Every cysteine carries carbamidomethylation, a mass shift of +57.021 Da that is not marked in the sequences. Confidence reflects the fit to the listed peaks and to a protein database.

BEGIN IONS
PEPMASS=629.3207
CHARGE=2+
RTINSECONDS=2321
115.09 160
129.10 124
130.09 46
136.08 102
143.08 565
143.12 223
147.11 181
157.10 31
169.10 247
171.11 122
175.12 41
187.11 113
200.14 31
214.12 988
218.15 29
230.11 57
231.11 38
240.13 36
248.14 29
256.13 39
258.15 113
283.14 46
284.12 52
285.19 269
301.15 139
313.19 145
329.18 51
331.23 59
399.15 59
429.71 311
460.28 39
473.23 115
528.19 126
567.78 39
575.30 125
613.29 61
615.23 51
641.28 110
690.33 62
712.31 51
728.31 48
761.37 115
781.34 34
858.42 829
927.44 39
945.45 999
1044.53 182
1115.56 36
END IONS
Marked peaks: 147.11 is y1+ +K, 218.15 is y2+ +A, 331.23 is y3+ +L, 460.28 is y4+ +E, 575.30 is y5+ +D, 690.33 is y6+ +D, 761.37 is y7+ +A, 858.42 is y8+ +P, 429.71 is y8++, 945.45 is y9+ +S, 473.23 is y9++, 1044.53 is y10+ +V, 1115.56 is y11+ +A, 143.08 is b2+ +AA, 214.12 is b3+ +A, 313.19 is b4+ +V, 129.10 is y1-H2O+, 130.09 is y1-NH3+, 200.14 is y2-H2O+, 927.44 is y9-H2O+, 115.09 is a2+, 285.19 is a4+, 143.12 is AV-CO internal, 169.10 is PA internal, 171.11 is AV internal, 187.11 is VS internal, 240.13 is AVS-H2O internal, 256.13 is SPA internal, 258.15 is AVS internal, 284.12 is PAD internal, 329.18 is AAVS internal, 399.15 is PADD internal, 528.19 is PADDE internal, 641.28 is PADDEL internal
Best match: AAAVSPADDELAK
P(correct): 99%
Matched intensity: 90%
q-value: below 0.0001
Measured neutral mass: 1256.627 Da
Residues the ladder does not order: none

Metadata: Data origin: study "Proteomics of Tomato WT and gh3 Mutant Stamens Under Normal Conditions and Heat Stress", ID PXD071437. Sample organism: Solanum lycopersicum. Sample details: strain: Micro-Tom; material: stamens from 10 mm floral buds. The protease here was trypsin. MS instrument: Q Exactive.